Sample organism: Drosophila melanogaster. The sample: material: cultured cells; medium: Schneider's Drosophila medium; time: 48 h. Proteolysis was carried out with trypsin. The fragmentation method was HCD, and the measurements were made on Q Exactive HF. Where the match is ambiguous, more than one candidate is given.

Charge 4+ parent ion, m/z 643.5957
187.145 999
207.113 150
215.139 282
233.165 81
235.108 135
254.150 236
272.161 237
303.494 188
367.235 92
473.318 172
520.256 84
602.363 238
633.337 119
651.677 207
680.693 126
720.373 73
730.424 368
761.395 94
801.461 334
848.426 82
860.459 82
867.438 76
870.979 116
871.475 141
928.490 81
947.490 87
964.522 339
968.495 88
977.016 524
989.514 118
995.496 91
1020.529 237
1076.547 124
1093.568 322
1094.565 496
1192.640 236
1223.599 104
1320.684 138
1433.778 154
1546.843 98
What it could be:
1) AVTIFSPDGHLLQVEYAQEAVRK - 0.99
Chemical formula: C116H183N31O35; Mass error: +1.7 ppm; Matched intensity: 80%; Cleavages seen: 14 of 22; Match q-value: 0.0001; From protein: Proteasome subunit alpha type-7-1 (Prosalpha4, P22769); Location: 8-30; Order taken from the database: A1-T3, I4-F5, G9-L11, A20-K23
Annotated peaks: y4 = 473.318, y5 +E = 602.363, y6 +Q = 730.424, y7 +A = 801.461, y8 +Y = 964.522, y9 +E = 1093.568, y10 +V = 1192.640, y11 +Q = 1320.684, y12 +L = 1433.778, y15 2+ +GHL = 870.979, y16 2+ +D = 928.490, y17 2+ +P = 977.016, y17 3+ = 651.677, y18 2+ +S = 1020.529, y18 3+ = 680.693, b3 +AVT = 272.161, y8-NH3 = 947.490, y9-NH3 = 1076.547, y17-NH3 2+ = 968.495, b3-H2O = 254.150, b4-H2O = 367.235, internal TI-CO = 187.145, internal FS-CO = 207.113, internal TI = 215.139, internal FS = 235.108, internal PDGHL = 520.256, internal PDGHLL = 633.337, y15 2+ isotope = 871.475